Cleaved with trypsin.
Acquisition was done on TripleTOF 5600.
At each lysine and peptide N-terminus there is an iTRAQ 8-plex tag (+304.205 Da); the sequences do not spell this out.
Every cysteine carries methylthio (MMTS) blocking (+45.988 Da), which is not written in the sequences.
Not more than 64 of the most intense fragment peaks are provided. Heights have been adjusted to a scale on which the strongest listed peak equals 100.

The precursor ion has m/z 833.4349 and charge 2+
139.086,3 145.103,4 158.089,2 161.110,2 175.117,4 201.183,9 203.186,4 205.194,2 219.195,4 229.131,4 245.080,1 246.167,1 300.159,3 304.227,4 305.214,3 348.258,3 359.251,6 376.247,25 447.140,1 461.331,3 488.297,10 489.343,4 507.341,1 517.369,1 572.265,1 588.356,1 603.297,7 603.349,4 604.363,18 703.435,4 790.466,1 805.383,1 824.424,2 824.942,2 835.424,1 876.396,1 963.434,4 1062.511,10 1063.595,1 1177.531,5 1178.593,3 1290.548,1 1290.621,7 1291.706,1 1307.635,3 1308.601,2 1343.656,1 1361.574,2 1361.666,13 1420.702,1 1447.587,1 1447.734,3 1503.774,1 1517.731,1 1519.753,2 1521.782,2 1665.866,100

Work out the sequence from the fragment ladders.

Precursor m/z 833.4349 at 2+ works out to 1664.855 Da neutral mass.

y ions read from the C-terminal end; the starting point is water plus a proton (19.018):
y1 175.117: +156.099 = R
y(n) 805.383: +630.266 = a gap (residues unknown)
y(n) 963.434: +158.051 = a gap consistent with A + S, or G + T
y(n) 1062.511: +99.077 = V
y(n) 1177.531: +115.020 = D
y(n) 1290.621: +113.090 = L/I
From the end of the y ladder to the whole peptide (MH+): 375.24 = A with the terminal +304.21

b ladder, starting at 1.007 for a proton, read from the N-terminus:
b1 376.247: +375.240 = A with the terminal +304.21
b2 489.343: +113.096 = L/I
b3 604.363: +115.020 = D
b4 703.435: +99.072 = V
b5 790.466: +87.031 = S
b(n) 1178.593: +388.127 = a gap (residues unknown)
b(n) 1307.635: +129.042 = E
b(n) 1420.702: +113.067 = L/I
Interval from the last b ion to the full peptide (MH+ less H2O): 227.15 = a gap consistent with A + R

Between the cleavages of b 790.466 and y 805.383, by the precursor mass: 71.02 = A
Between the cleavages of b 1178.593 and y 805.383, by the precursor mass: 317.11 = a gap consistent with M + W
Between the cleavages of b 1420.702 and y 175.117, by the precursor mass: 71.05 = A

Putting the steps together: ALDVSA{317.11}ELAR. This is not a full sequence. Each L may be isoleucine.

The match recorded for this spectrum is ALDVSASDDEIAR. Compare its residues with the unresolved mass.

- SDD: calculated 317.086, observed 317.11
The whole peptide comes to 1664.852 Da, against 1664.855 measured.

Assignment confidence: 99%
Matched peaks:
- y1-NH3, 158.09
- y1, 175.12
- y2-NH3, 229.13
- whole tag, 305.21
- a1, 348.26
- b1, 376.25
- SDDE internal, 447.14
- a2, 461.33
- b2, 489.34
- b3, 604.36
- b4, 703.44
- b5, 790.47
- y7, 805.38
- precursor-H2O²⁺, 824.42
- y8, 876.40
- y9, 963.43
- y10, 1062.51
- y11, 1177.53
- b9, 1178.59
- y12, 1290.62
- b10, 1307.64
- b11, 1420.70
- precursor, 1665.87